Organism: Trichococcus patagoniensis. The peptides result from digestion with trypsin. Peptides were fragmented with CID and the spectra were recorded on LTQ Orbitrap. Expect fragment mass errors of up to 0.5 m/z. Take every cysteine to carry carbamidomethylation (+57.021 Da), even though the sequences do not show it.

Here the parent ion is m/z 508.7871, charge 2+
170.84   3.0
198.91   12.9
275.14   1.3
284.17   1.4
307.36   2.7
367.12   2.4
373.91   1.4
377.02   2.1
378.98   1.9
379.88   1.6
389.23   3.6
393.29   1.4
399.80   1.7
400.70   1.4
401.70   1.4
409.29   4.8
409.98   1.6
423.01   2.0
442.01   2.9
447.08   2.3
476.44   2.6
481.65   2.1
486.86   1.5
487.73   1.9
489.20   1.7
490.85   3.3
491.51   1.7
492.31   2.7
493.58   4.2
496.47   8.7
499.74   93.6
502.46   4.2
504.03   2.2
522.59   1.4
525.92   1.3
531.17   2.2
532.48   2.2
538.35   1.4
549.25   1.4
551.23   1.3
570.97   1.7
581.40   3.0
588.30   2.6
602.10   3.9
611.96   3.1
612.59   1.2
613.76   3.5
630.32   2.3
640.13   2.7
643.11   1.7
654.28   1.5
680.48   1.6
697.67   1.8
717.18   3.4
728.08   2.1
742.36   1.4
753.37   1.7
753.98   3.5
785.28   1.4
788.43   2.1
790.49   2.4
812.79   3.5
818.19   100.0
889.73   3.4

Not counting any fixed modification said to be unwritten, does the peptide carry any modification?
No.

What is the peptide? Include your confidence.
- VVTDLDVAGK - confident, 98%

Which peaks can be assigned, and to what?
170.84 (a2), 198.91 (b2), 499.74 (p-H2O^2+), 602.10 (y6), 717.18 (y7), 818.19 (y8)